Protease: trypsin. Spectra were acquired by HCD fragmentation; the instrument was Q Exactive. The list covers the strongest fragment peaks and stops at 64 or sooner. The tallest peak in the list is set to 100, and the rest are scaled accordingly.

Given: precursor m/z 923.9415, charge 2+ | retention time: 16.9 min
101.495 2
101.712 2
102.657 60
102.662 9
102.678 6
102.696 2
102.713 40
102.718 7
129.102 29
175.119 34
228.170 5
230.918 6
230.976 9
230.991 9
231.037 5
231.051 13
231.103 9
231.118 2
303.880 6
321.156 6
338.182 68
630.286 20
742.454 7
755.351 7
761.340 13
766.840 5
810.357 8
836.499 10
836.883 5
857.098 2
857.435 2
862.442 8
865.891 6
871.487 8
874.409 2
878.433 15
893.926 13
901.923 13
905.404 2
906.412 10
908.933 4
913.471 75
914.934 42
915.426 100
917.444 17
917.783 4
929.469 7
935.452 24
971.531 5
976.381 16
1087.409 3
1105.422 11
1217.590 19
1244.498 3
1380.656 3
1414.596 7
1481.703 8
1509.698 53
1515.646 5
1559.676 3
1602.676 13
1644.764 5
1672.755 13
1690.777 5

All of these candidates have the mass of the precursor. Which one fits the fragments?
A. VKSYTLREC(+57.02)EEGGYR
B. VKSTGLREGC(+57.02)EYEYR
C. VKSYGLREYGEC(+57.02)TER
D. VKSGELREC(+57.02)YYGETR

It is B, VKSTGLREGC(+57.02)EYEYR. Per candidate, the matched b and y ions number 10 for A, 16 for B, 7 for C and 7 for D.

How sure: 0.99
What each peak is:
ion	m/z
y1	175.119
b2	228.170
y2-NH3	321.156
y2	338.182
y4	630.286
b7	742.454
b13^2	755.351
y12^2	766.840
y13^2	810.357
b14^2	836.883
y14-NH3^2	865.891
y14^2	874.409
parent-H2O^2	914.934
parent-NH3^2	915.426
y7	976.381
y8-H2O	1087.409
y8	1105.422
b11	1217.590
y9-NH3	1244.498
b12	1380.656
y11-NH3	1414.596
a13	1481.703
b13	1509.698
y12-NH3	1515.646
y13-NH3	1602.676
a14	1644.764
b14	1672.755